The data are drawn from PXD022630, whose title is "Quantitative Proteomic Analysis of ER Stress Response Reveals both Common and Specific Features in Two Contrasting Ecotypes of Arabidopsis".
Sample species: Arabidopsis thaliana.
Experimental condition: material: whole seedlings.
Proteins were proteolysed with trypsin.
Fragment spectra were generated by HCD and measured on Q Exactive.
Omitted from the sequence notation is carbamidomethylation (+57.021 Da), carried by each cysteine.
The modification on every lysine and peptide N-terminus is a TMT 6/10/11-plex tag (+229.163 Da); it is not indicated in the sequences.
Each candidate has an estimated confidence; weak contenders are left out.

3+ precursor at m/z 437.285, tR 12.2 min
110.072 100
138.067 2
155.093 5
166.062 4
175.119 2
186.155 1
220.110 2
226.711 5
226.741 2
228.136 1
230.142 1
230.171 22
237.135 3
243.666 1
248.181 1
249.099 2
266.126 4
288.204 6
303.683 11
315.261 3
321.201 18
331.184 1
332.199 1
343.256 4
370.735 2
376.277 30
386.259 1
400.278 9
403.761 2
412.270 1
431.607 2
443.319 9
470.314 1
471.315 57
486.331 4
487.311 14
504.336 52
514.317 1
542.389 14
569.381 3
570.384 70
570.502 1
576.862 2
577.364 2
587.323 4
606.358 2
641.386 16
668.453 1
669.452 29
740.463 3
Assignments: 110.07 [H immonium], 228.14 [int(GAV)], 230.17 [whole tag], 237.14 [int(VH)], 266.13 [int(HQ)], 315.26 [a_1], 321.20 [y_3^2+], 343.26 [b_1], 370.74 [y_4^2+], 376.28 [y_1], 400.28 [b_2], 403.76 [b_6^2+], 431.61 [precursor-NH3^3+], 443.32 [a_3], 471.32 [b_3], 486.33 [y_2-H2O], 487.31 [y_2-NH3], 504.34 [y_2], 542.39 [a_4], 570.38 [b_4], 669.45 [b_5], 740.46 [y_4]
ID: LGAVVHQK, highly likely
Monoisotopic mass: 1308.8284 Da
Intensity explained: 85%
Backbone bonds with an ion: 7 of 7
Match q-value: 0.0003
Measured neutral mass: 1308.833 Da